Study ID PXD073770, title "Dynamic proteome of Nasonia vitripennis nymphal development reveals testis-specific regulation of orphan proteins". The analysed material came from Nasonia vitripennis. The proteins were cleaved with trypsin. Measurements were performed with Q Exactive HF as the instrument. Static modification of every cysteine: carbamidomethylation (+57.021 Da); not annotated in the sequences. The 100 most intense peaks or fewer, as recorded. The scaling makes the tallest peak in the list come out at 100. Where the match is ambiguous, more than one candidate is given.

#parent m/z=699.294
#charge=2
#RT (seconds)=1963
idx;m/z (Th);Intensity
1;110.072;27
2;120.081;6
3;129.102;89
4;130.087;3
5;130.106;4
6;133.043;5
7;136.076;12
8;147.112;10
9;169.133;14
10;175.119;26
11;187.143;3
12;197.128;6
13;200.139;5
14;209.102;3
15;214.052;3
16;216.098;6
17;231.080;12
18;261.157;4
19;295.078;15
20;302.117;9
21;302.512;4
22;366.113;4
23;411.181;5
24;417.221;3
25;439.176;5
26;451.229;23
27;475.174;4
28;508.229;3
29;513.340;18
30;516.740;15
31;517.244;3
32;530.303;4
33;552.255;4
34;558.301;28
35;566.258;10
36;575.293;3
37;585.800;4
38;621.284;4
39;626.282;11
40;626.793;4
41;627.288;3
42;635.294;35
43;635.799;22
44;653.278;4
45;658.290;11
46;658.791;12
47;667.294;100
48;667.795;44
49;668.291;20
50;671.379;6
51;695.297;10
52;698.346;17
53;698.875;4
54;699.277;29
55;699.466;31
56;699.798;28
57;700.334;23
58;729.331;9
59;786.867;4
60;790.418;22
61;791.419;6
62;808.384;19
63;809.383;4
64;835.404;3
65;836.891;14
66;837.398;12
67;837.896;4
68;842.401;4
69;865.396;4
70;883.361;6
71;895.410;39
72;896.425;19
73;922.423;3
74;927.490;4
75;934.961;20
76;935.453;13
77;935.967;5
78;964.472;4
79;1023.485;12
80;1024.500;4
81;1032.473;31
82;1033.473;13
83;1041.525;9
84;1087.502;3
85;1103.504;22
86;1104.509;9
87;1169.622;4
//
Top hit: M(+15.99)M(+15.99)AHSLEDFER, 0.99
Mods: oxidation on M1 and oxidation on M2
Elemental formula: C57H88N16O21S2
Intensity explained: 40%
From protein: 3-hydroxyacyl-CoA dehydrogenase type-2 (100114736, A0A7M7G9I7)
Organism: Nasonia vitripennis
Order not shown by the fragments: F9-E10
Fragment ions: 110.072 (H immonium), 120.081 (F immonium), 175.119 (y1), 231.080 (b2-CH4SO), 295.078 (b2), 302.117 (b3-CH4SO), 366.113 (b3), 439.176 (b4-CH4SO), 451.229 (y3), 508.229 (y8-NH3(2+)), 516.740 (y8(2+)), 517.244 (y8(2+) iso1), 552.255 (y9(2+)), 566.258 (y4), 667.294 (p-CH4SO(2+)), 667.795 (p-CH4SO(2+) iso1), 695.297 (y5), 808.384 (y6), 809.383 (y6 iso1), 883.361 (b8-CH4SO), 895.410 (y7), 1032.473 (y8), 1033.473 (y8 iso1), 1103.504 (y9), 1104.509 (y9 iso1)